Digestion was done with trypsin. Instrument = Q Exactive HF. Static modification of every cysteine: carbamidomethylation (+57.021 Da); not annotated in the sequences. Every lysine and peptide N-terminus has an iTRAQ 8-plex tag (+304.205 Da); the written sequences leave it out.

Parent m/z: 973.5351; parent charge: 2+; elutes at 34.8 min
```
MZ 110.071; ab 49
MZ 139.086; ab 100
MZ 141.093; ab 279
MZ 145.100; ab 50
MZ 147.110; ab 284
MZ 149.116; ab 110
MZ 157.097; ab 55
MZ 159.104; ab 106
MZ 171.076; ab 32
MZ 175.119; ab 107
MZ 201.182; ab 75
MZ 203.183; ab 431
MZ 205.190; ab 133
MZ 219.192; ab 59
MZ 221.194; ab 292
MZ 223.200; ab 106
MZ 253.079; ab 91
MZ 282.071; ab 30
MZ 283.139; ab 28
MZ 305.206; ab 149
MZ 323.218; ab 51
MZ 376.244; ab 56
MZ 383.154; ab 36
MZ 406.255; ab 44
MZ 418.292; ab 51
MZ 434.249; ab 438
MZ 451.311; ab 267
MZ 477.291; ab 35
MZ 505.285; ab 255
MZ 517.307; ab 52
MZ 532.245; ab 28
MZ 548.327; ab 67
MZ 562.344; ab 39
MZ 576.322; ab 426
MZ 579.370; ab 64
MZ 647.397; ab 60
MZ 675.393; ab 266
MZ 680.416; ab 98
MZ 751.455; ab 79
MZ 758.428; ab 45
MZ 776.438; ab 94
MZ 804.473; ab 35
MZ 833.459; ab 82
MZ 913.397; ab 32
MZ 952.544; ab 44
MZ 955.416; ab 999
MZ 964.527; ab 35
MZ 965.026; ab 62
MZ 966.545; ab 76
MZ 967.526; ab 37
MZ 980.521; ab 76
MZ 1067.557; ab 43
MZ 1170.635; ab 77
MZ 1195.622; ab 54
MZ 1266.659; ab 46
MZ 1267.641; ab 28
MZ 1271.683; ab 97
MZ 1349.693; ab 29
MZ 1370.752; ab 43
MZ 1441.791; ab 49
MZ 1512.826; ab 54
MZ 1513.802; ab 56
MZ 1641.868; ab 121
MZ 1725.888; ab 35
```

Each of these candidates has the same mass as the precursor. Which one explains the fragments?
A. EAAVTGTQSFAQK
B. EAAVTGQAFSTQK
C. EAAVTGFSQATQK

(C)
b and y ions matched in the spectrum: 13 for A, 15 for B and 20 for C.

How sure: 0.99
Fragment ions: y1 at 451.31; y2 at 579.37; y3 at 680.42; y4 at 751.46; y6 at 966.55; y8 at 1170.64; y9 at 1271.68; y10 at 1370.75; y11 at 1441.79; y12 at 1512.83; b1 at 434.25; b2 at 505.29; b3 at 576.32; b4 at 675.39; b5 at 776.44; b6 at 833.46; b7 at 980.52; b8 at 1067.56; b9 at 1195.62; b10 at 1266.66; y2-NH3 at 562.34; b5-H2O at 758.43; b11-H2O at 1349.69; a1 at 406.26; a2 at 477.29; a3 at 548.33; a4 at 647.40; p-H2O^2 at 964.53; p-NH3^2 at 965.03